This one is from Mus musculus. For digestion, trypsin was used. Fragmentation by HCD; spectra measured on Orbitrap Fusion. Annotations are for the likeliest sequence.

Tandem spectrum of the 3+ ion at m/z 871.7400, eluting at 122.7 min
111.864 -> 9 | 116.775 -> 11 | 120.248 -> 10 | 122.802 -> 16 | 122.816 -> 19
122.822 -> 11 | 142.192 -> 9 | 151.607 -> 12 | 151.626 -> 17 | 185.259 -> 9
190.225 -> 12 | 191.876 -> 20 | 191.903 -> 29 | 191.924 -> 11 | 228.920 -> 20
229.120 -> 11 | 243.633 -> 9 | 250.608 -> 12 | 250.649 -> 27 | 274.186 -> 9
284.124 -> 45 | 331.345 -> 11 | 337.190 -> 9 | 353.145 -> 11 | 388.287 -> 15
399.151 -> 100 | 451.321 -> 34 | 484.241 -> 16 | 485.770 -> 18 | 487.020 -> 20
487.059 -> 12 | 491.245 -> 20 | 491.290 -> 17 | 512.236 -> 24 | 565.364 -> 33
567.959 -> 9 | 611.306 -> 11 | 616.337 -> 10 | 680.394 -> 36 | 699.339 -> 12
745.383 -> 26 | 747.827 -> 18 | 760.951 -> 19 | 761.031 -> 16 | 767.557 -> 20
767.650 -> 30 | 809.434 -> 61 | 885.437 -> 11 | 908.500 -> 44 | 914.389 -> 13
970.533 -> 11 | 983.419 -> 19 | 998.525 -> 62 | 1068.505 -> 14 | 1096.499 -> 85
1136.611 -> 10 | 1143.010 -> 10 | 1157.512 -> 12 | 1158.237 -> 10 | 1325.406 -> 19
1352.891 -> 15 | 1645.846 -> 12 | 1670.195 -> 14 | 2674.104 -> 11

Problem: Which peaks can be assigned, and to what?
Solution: 451.321 is y1, 565.364 is y2, 680.394 is y3, 809.434 is y4, 908.500 is y5, 1136.611 is y7, 914.389 is b5, 616.337 is b3-H3PO4, 745.383 is b4-H3PO4, 983.419 is b6-H3PO4, 1096.499 is b7-H3PO4, 284.124 is internal PGE, 399.151 is internal PGED, 512.236 is internal PGEDI, 611.306 is internal PGEDIV

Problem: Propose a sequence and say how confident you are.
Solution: [TMTpro]-QNS[Phospho]EAS[Phospho]LPGEDIVEDNK[TMTpro] (prob. 0.99)

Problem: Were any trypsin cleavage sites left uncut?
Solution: Zero missed sites.

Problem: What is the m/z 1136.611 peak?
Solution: The ion y7 gives the peak at m/z 1136.611; it corresponds to the last 7 residues (DIVEDNK), charge 1+.

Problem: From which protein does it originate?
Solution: Potassium voltage-gated channel, subfamily Q, member 2 (Kcnq2, B7ZBW2), residues 475 to 491.

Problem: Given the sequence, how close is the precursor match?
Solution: With a calculated m/z of 871.7374, the error comes to +2.9 ppm.